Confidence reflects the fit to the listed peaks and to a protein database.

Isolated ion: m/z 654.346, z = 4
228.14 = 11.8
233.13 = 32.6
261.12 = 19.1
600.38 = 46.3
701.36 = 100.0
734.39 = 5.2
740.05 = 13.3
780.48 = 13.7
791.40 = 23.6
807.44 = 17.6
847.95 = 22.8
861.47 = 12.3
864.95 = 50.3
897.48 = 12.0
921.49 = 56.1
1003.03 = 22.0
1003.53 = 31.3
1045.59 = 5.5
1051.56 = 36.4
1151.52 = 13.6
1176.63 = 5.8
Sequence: GLINDPYLDDSFKIQDGLHIGRK - very likely, 90%
Chemical formula: C117H184N32O36 | Theoretical neutral mass: 2613.3551 Da | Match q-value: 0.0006 | Source protein: Phospho-2-dehydro-3-deoxyheptonate aldolase (aroF-I, Q88KG6) | Protein's organism: Pseudomonas putida | Measured neutral mass: 2613.355 Da | Order taken from the database: G1-D5, D10-D16, G17-K23
Annotated peaks: y7 (780.48); y14^2+ (807.44); y15^2+ +D (864.95); y16^2+ +L (921.49); y17^2+ +Y (1003.03); y18^2+ +P (1051.56); y18^3+ (701.36); int(IN) (228.14); int(PY-CO) (233.13); int(PY) (261.12); y17^2+ isotope (1003.53)

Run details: The biological material was derived from Pseudomonas putida KT2440. Experimental condition: strain: PaW85 (KT2440 isogenic); material: whole cells; genotype: truA deletion; medium: M9 glucose + casamino acids; time: mid-log phase. Digestion enzyme: trypsin. Spectrometer: LTQ Orbitrap XL.